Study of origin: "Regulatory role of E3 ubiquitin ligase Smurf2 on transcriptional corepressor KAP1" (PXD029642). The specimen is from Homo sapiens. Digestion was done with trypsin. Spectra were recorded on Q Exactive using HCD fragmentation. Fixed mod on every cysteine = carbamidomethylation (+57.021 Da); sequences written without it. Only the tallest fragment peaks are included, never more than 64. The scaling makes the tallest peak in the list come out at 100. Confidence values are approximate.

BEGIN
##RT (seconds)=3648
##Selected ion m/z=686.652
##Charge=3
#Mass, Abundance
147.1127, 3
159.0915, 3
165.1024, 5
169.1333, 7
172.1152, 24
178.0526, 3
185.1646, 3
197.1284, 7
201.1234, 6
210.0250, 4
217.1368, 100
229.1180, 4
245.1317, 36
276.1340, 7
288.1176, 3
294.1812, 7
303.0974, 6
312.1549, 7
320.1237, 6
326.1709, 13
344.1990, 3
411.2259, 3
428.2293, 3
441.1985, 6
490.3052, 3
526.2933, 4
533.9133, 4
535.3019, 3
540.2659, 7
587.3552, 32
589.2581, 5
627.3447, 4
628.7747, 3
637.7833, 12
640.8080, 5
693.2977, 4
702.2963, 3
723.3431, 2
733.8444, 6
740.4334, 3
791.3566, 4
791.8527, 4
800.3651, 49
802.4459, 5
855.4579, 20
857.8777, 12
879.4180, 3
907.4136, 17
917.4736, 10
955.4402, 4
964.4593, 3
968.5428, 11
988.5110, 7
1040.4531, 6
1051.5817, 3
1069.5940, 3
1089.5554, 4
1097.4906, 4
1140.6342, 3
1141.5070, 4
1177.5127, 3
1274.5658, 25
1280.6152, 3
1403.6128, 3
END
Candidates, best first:
- MIVDPVEPHGEMKFQWD | 99%
PTMs: none; Elemental formula: C93H136N22O27S2; Theoretical neutral mass: 2056.9387 Da; Share of listed intensity explained: 63%; Protein: Transcription intermediary factor 1-beta (TRIM28, Q13263); Neutral mass: 2056.934 Da; Peptide ends: one end was not made by the enzyme
Matched peaks: 320.1237 [y2+ +WD] | 723.3431 [y5+ +KFQ] | 1040.4531 [y8+ +GEM] | 1177.5127 [y9+ +H] | 589.2581 [y9++] | 1274.5658 [y10+ +P] | 637.7833 [y10++] | 1403.6128 [y11+ +E] | 702.2963 [y11++] | 800.3651 [y13++ +PV] | 857.8777 [y14++ +D] | 907.4136 [y15++ +V] | 245.1317 [b2+ +MI] | 344.1990 [b3+ +V] | 628.7747 [y10-H2O++] | 693.2977 [y11-H2O++] | 791.3566 [y13-H2O++] | 791.8527 [y13-NH3++] | 955.4402 [y16-NH3++] | 217.1368 [a2+] | 169.1333 [internal PV-CO] | 197.1284 [internal PV] | 201.1234 [internal VE-CO] | 229.1180 [internal VE] | 276.1340 [internal FQ] | 312.1549 [internal VDP] | 326.1709 [internal PVE] | 411.2259 [internal VDPV] | 441.1985 [internal DPVE] | 159.0915 [Imm-W]